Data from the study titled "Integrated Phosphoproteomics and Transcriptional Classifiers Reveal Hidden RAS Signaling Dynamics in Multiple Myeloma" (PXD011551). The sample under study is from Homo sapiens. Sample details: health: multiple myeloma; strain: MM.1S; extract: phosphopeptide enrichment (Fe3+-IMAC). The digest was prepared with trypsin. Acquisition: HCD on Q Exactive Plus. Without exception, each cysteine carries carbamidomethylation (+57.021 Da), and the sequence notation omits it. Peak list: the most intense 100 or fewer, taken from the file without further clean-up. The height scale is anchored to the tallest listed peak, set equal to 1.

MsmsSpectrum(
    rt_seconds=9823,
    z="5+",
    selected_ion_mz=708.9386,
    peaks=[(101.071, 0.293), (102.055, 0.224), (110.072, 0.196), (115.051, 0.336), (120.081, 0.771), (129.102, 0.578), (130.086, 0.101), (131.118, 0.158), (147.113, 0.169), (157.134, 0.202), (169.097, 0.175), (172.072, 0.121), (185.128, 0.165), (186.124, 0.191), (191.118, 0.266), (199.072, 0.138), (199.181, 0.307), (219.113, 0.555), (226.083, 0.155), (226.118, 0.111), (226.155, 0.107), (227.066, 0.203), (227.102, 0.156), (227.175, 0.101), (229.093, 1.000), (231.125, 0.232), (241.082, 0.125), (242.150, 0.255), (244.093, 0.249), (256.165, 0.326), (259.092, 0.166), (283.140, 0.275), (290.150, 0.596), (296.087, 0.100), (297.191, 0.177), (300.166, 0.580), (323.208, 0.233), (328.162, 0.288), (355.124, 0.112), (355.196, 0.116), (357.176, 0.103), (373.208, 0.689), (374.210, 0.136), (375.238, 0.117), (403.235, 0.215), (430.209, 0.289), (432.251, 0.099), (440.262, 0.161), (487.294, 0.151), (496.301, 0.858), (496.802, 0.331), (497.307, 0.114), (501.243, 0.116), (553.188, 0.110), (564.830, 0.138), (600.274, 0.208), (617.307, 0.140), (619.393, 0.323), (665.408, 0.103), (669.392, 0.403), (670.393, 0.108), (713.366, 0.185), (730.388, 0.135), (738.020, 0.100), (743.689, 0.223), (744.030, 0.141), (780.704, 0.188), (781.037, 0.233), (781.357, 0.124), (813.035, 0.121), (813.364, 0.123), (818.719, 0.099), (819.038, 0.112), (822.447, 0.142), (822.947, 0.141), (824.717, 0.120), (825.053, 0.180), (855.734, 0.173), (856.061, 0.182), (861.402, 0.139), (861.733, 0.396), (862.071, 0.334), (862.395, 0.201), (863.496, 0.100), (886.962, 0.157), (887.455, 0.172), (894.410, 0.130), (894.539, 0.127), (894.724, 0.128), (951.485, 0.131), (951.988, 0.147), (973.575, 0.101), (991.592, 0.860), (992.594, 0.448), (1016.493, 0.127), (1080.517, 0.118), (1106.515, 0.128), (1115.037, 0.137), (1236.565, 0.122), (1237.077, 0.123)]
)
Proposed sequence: GGNVFAALIQDQS[+79.9663]EEEEEEEKHPPKPAKPEK (very high, 99%)
Modifications: phosphorylation on S13; Calculated mass: 3539.6457 Da; Mass error: +3.1 ppm; Matched intensity: 70%; Bond coverage: 16 of 30; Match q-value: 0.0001; From protein: ATP-binding cassette sub-family F member 1 (ABCF1, Q8NE71); Protein positions: 128-158; Organism: Homo sapiens; Measured neutral mass: 3539.657 Da; Residues the ladder does not order: F5-A7, I9-D11, Q12-S13, E18-K21, P24-K25, P26-K28, P29-E30
Peak annotations:
101.07: Q immonium
102.06: E immonium
110.07: H immonium
115.05: b2
120.08: F immonium
129.10: y1-H2O
130.09: y1-NH3
147.11: y1
157.13: AL-CO internal
169.10: PA internal
172.07: GN internal
185.13: AL internal
191.12: FA-CO internal
199.18: LI-CO internal
219.11: FA internal
226.16: PK internal
227.10: PE internal
227.18: LI internal
229.09: b3
241.08: EE-H2O internal
242.15: y4-H2O 2+
244.09: QD internal
256.17: AAL internal
259.09: EE internal
290.15: FAA internal
297.19: KPA internal
300.17: a4
323.21: PPK internal
328.16: b4
355.20: y3-H2O
357.18: IQD internal
373.21: y3
374.21: y3 isotope
403.24: FAAL internal
487.29: y9-H2O 2+
496.30: y9 2+
496.80: y9 2+ isotope
497.31: y9 2+ 2nd isotope
564.83: y10 2+
600.27: b7-NH3
617.31: b7
619.39: PPKPAK internal
669.39: y6
670.39: y6 isotope
713.37: b8-NH3
730.39: b8
819.04: y20 3+
822.45: y14 2+
822.95: y14 2+ isotope
886.96: y15 2+
894.54: y8
951.49: y16 2+
951.99: y16 2+ isotope
973.58: y9-H2O
991.59: y9
992.59: y9 isotope
1080.52: y18 2+
1115.04: y19-H3PO4 2+